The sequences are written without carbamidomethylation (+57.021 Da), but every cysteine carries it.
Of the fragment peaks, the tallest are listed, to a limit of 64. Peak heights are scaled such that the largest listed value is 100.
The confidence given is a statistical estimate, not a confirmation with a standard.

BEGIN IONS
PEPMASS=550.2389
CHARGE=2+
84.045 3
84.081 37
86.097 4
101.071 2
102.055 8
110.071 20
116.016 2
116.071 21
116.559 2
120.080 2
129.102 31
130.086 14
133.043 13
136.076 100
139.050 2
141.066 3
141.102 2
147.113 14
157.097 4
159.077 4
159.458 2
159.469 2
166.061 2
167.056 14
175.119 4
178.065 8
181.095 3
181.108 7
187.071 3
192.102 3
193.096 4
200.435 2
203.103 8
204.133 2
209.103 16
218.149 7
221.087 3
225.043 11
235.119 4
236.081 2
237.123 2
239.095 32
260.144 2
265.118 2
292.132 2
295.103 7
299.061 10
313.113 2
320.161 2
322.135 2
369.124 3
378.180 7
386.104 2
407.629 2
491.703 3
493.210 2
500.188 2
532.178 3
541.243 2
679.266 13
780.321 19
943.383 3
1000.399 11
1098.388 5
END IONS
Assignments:
* 147.113 = y1 +K
* 218.149 = y2 +A
* 378.180 = y3 +C
* 493.210 = y4 +D
* 679.266 = y6 +GE
* 780.321 = y7 +T
* 943.383 = y8 +Y
* 1000.399 = y9 +G
* 157.097 = b2 +VG
* 320.161 = b3 +Y
* 130.086 = y1-17
* 491.703 = y9-18^2+
* 129.102 = a2
* 141.066 = internal TG-18
* 159.077 = internal TG
* 187.071 = internal GE
* 237.123 = internal YT-28
* 265.118 = internal YT
* 84.045 = immonium E-18
* 84.081 = immonium K-17
* 102.055 = immonium E
* 133.043 = immonium C(cam)
* 136.076 = immonium Y
Potential peptides: {"VGYTGEDCAK": "99%"}
PTMs: only the fixed ones | Molecular formula: C45H70N12O18S | Precursor error: -1.8 ppm | Bonds covered: 8 of 9 | Organism: Homo sapiens | Observed mass: 1098.463 Da | Order not fixed by the main ion series: G5-E6

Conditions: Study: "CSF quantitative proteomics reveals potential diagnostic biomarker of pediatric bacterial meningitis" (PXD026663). Species: Homo sapiens. Conditions of this sample: material: cerebrospinal fluid. For digestion, trypsin was used. The spectra were recorded on Q Exactive. Peaks come from MaxQuant's processed lists, in which most multiply charged fragments are given as 1+.